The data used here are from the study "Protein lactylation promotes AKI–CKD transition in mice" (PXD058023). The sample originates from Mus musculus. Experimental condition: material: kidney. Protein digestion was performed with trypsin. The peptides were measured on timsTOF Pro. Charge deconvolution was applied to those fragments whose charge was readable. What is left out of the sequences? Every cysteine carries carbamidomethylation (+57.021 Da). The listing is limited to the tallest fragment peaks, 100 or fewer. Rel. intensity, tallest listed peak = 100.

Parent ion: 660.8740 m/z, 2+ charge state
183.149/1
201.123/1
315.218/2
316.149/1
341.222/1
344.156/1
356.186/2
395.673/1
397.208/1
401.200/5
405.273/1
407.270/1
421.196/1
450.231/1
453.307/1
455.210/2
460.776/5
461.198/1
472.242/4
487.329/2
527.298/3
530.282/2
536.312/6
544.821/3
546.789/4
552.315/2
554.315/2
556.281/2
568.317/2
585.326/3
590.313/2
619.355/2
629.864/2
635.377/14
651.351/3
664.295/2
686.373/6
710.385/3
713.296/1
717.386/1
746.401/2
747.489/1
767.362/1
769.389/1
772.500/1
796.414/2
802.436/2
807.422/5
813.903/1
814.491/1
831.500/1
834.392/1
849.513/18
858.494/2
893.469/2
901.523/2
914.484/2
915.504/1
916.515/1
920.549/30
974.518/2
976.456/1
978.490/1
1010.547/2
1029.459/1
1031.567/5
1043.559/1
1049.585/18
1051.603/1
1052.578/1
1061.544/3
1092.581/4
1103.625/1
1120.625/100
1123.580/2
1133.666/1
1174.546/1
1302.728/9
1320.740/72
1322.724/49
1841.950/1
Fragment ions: 407.270: y3+ +FLK, 536.312: y4+ +E, 635.377: y5+ +V, 849.513: y6+ +K[hydroxyisobutyryl], 920.549: y7+ +A, 460.776: y7++, 1049.585: y8+ +E, 1120.625: y9+ +A, 201.123: b2+ +TV, 401.200: b4+ +AE, 472.242: b5+ +A, 686.373: b6+ +K[hydroxyisobutyryl], 914.484: b8+ +VE, 1061.544: b9+ +F, 831.500: y6-H2O+, 1031.567: y8-H2O+, 1320.740: precursor+
Top hit: TVAEAK[hydroxyisobutyryl]VEFLK
Assignment confidence: 0.90
PTMs: hydroxyisobutyrylation on K6
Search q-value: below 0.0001
Species: Mus musculus
Measured neutral mass: 1319.733 Da